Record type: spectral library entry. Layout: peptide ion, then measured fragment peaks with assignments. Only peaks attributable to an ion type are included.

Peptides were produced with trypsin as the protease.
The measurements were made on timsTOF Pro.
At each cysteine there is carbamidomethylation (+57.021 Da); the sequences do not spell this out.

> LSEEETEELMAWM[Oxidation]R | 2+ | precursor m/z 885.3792
322.16;1322 <y2>
346.12;1615 <int. SEE>
372.17;1407 <int. EEL>
459.21;1921 <b4>
508.23;3525 <y3>
579.26;10000 <y4>
588.25;2594 <b5>
646.30;1676 <y5-CH4SO>
671.28;2129 <b6-H2O>
689.28;1701 <b6>
710.30;9252 <y5>
818.33;2435 <b7>
823.39;3734 <y6>
929.36;1334 <b8-H2O>
952.45;1811 <y7>
ID confidence: high